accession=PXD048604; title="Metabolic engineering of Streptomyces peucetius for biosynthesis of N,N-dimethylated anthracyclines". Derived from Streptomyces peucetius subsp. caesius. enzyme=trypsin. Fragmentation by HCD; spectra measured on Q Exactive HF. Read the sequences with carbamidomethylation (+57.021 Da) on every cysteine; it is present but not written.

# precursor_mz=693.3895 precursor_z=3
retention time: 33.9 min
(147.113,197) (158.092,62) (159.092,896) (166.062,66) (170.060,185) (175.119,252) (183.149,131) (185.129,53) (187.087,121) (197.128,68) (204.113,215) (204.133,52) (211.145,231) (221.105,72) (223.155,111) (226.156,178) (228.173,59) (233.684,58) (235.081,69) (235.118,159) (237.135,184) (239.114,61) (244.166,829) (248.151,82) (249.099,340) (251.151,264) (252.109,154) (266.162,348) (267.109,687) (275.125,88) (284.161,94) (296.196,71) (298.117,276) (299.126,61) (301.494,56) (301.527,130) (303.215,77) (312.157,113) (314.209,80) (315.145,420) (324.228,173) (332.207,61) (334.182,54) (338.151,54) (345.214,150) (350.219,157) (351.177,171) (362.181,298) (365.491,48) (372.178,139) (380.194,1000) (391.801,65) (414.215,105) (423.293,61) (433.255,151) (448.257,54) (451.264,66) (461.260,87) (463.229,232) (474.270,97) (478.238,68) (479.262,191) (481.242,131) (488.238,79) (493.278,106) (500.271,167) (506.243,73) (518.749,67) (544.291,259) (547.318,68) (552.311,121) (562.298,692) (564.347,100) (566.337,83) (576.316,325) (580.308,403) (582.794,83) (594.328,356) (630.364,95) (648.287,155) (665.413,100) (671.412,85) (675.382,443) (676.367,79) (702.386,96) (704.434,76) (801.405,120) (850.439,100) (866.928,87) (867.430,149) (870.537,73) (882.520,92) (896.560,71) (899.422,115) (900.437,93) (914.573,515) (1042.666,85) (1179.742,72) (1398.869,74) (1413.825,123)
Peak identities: {"y1 +K": 147.113, "y2 +P": 244.166, "y3 +T": 345.214, "y6 +IVF": 704.434, "y8 +PL": 914.573, "y9 +K": 1042.666, "y10 +H": 1179.742, "y12 +PH": 1413.825, "y15(2+) +VHN": 882.520, "b2 +WQ": 315.145, "b3 +V": 414.215, "b7": 899.422, "b8(2+) +H": 518.749, "b9(2+) +K": 582.794, "y2-18": 226.156, "y4-18": 474.270, "y8-18": 896.560, "b2-17": 298.117, "b5-17": 648.287, "internal-PLI": 324.228, "internal-VHN": 351.177, "internal-PHH": 372.178, "internal-PHHK": 500.271, "internal-PLIVFT": 671.412, "immonium W": 159.092}
Ranked matches: {"WQVHNPHHKPLIVFTPK": "99%"}
Elemental formula: C100H148N28O21 | Error: +4.5 ppm | Share of listed intensity explained: 31% | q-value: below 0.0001